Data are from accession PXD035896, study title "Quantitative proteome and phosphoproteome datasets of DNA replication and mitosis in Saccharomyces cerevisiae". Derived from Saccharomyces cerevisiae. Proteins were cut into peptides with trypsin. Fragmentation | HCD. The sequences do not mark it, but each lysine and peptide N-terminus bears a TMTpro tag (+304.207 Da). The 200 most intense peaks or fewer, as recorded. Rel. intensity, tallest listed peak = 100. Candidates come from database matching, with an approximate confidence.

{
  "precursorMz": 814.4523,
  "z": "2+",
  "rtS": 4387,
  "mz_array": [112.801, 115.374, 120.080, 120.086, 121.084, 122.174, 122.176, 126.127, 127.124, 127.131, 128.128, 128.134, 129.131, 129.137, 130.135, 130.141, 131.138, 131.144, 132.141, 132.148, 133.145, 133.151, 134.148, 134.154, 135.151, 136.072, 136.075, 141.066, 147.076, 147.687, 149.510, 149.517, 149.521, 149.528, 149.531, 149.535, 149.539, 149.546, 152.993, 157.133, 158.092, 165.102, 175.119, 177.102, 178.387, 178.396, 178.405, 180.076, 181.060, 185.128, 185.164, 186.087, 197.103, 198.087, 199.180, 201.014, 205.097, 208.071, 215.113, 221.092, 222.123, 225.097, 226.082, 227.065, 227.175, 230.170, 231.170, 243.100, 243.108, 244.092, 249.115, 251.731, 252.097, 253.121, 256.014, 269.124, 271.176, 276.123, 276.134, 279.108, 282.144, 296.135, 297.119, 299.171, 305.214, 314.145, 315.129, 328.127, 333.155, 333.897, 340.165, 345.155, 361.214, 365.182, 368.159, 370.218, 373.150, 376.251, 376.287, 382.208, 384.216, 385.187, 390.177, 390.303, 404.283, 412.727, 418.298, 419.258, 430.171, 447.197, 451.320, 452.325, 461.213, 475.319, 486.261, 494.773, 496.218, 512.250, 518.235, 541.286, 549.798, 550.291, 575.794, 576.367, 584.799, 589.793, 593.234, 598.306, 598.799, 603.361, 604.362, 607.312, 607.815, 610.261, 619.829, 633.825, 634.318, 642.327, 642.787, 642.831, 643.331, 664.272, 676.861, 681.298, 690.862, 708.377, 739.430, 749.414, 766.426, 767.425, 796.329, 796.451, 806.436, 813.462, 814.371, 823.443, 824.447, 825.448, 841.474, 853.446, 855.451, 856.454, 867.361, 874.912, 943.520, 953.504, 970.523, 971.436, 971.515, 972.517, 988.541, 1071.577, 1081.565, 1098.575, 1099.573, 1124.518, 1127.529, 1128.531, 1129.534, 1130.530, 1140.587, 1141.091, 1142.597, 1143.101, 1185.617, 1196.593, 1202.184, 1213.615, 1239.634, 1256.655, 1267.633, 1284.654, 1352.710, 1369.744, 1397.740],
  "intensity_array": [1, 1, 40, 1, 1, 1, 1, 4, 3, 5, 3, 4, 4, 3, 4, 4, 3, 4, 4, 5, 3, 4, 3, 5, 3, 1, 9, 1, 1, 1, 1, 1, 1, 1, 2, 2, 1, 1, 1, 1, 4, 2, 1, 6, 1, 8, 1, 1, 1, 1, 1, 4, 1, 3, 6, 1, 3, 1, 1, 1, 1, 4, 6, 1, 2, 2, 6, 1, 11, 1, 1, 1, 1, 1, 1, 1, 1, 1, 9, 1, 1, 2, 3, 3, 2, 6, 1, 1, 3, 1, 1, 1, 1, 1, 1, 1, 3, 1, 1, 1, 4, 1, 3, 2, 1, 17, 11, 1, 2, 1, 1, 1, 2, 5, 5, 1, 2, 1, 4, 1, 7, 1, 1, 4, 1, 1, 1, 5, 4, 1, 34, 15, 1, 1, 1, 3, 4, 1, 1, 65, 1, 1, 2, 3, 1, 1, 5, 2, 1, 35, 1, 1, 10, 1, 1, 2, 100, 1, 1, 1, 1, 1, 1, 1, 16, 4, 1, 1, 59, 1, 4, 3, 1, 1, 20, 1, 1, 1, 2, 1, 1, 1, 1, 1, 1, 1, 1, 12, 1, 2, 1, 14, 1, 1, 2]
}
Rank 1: LGEYGFQNALIV (prob. 99%)
Mods: only the fixed ones; Precursor mass error: -2.5 ppm; Bonds covered: 10 of 11; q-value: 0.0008; Source protein: Albumin (ALB, P02769); Location: 421-432; Peptide ends: one end was not made by the enzyme
Peak labels: {"120.08": "immonium F", "121.08": "immonium F M+1", "126.13": "reporter", "127.12": "reporter", "127.13": "reporter", "128.13": "reporter", "128.13": "reporter", "129.13": "reporter", "129.14": "reporter", "130.14": "reporter", "130.14": "reporter", "131.14": "reporter", "131.14": "reporter", "132.14": "reporter", "132.15": "reporter", "133.15": "reporter", "133.15": "reporter", "134.15": "reporter", "134.15": "reporter", "135.15": "reporter", "136.08": "immonium Y", "157.13": "int. AL-CO", "158.09": "int. NA-CO", "177.10": "int. GF-CO", "185.13": "int. AL", "186.09": "int. NA", "199.18": "int. LI-CO", "205.10": "int. GF", "215.11": "int. QN-CO", "221.09": "int. YG", "227.18": "int. LI", "231.17": "y2", "243.11": "int. QN", "276.13": "int. FQ", "299.17": "int. NAL", "305.21": "tag ion", "314.15": "int. QNA", "333.16": "int. GFQ", "368.16": "int. YGF", "390.18": "int. FQN", "390.30": "a1", "418.30": "b1", "447.20": "int. GFQN", "461.21": "int. FQNA", "475.32": "b2", "496.22": "int. YGFQ", "576.37": "a3", "604.36": "b3", "739.43": "a4", "749.41": "b4-H2O", "767.43": "b4", "796.45": "a5", "806.44": "b5-H2O", "824.45": "b5", "825.45": "b5 M+1", "943.52": "a6", "953.50": "b6-H2O", "971.52": "b6", "972.52": "b6 M+1", "1071.58": "a7", "1081.57": "b7-H2O", "1099.57": "b7", "1185.62": "a8", "1196.59": "b8-NH3", "1213.62": "b8", "1256.66": "a9", "1267.63": "b9-NH3", "1284.65": "b9", "1369.74": "a10", "1397.74": "b10"}